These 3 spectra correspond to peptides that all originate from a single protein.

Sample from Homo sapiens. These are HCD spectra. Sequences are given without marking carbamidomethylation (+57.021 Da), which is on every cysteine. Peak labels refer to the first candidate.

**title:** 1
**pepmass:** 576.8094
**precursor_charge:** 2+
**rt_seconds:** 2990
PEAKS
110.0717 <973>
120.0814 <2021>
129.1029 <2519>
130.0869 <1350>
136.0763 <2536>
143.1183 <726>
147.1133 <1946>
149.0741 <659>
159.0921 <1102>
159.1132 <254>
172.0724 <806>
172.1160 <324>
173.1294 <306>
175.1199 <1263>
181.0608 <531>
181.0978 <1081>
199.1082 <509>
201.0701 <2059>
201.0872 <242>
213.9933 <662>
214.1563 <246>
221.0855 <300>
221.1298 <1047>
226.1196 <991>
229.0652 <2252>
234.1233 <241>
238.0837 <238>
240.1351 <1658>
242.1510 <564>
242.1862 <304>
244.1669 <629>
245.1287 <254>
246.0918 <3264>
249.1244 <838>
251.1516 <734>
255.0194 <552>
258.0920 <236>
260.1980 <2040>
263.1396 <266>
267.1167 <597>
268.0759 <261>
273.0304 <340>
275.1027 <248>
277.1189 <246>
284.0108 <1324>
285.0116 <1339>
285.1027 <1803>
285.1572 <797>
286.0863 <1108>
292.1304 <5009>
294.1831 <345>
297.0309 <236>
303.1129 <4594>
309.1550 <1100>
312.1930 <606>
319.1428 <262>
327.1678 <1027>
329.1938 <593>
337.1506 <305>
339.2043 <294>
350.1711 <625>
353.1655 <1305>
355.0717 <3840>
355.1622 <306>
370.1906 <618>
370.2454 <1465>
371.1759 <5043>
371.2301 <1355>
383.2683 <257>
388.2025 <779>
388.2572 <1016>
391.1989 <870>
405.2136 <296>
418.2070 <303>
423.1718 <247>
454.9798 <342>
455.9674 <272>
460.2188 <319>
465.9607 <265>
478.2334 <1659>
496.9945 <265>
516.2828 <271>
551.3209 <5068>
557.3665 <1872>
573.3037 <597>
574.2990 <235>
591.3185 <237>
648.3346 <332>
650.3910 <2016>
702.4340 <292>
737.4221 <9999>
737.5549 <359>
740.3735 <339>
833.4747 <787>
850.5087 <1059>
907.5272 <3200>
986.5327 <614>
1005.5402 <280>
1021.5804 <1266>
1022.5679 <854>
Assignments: [(737.4221, "y6"), (551.3209, "y4"), (292.1304, "int(YQ)"), (303.1129, "b3"), (246.0918, "b2"), (907.5272, "y8"), (136.0763, "imm. Y"), (129.1029, "y1-H2O"), (229.0652, "b2-NH3"), (260.1980, "y2"), (650.3910, "y5"), (147.1133, "y1"), (285.1027, "b3-H2O"), (478.2334, "int(SVYQ)"), (370.2454, "y3-H2O"), (371.2301, "y3-NH3"), (130.0869, "y1-NH3"), (1021.5804, "y9"), (286.0863, "b3-NH3"), (850.5087, "y7"), (388.2572, "y3"), (391.1989, "int(VYQ)"), (172.0724, "int(NG)"), (285.1572, "int(NGL)"), (833.4747, "y7-NH3"), (350.1711, "int(SVY)"), (242.1510, "int(QI)"), (242.1862, "y2-H2O"), (405.2136, "int(YQI)"), (263.1396, "int(VY)"), (214.1563, "int(QI-CO)")]
Assignment: MNGLSVYQIK - 0.99

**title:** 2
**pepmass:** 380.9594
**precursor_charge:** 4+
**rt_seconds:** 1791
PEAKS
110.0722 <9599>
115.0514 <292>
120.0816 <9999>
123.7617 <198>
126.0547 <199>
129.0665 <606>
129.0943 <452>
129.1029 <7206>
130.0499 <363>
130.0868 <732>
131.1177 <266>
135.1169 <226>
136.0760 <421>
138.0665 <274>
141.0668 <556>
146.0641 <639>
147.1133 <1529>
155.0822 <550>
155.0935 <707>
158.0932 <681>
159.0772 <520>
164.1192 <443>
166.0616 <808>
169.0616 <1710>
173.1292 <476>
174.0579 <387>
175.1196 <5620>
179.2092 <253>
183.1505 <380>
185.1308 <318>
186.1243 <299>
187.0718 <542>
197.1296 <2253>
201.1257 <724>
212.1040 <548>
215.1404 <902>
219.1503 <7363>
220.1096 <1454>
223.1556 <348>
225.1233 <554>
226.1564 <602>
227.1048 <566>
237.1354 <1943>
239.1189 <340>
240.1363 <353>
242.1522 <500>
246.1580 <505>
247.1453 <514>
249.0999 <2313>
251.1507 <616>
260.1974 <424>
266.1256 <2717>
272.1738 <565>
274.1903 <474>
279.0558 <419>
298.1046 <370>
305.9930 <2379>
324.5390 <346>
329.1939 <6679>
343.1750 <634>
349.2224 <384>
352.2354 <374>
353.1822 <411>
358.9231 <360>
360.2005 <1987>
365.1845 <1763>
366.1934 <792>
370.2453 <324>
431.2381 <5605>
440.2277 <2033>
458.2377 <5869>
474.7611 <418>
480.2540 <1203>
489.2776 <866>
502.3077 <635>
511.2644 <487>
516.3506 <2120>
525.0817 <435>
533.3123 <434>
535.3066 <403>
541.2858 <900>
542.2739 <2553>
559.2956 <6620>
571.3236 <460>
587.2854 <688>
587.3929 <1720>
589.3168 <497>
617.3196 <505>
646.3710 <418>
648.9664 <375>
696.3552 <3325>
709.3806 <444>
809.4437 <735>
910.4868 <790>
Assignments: [(120.0816, "imm. F"), (110.0722, "imm. H"), (219.1503, "a2"), (559.2956, "y5"), (175.1196, "y1"), (431.2381, "y4"), (696.3552, "y6"), (266.1256, "int(HQ)"), (542.2739, "y5-NH3"), (197.1296, "int(TL-H2O)"), (360.2005, "y3"), (237.1354, "int(VH)"), (215.1404, "int(TL)"), (910.4868, "y8"), (809.4437, "y7"), (158.0932, "y1-NH3"), (343.1750, "y3-NH3"), (251.1507, "int(LH)"), (247.1453, "b2"), (246.1580, "y2"), (511.2644, "y9-NH3++"), (223.1556, "int(LH-CO)")]
Assignment: VFVHQTLHQANAR - 0.99

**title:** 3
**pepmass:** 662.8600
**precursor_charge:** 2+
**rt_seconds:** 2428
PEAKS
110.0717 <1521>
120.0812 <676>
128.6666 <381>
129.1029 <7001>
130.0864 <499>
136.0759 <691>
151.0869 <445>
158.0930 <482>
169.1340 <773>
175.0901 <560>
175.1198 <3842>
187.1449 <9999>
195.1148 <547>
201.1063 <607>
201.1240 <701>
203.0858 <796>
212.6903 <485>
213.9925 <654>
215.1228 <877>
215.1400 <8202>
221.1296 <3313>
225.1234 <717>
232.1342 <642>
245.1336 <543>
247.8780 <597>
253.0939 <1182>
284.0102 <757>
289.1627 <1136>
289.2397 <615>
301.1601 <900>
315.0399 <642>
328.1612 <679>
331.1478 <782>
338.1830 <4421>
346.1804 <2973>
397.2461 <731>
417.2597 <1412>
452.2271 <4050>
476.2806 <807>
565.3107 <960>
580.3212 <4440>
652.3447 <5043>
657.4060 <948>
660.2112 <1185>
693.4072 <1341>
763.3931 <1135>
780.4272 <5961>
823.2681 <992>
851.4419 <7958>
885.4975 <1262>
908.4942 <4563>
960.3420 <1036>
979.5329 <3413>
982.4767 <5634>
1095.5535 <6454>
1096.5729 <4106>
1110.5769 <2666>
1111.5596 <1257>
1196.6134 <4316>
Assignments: [(851.4419, "y8"), (982.4767, "y9"), (652.3447, "y6"), (1196.6134, "y11"), (452.2271, "y4"), (175.1198, "y1"), (346.1804, "int(TLM)"), (289.1627, "y3"), (565.3107, "y5"), (136.0759, "imm. Y"), (158.0930, "y1-NH3")]
Assignment: KTLMAQSIYGGR - 0.99

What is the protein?
Cytoplasmic dynein 1 heavy chain 1 (DYNC1H1, Q14204).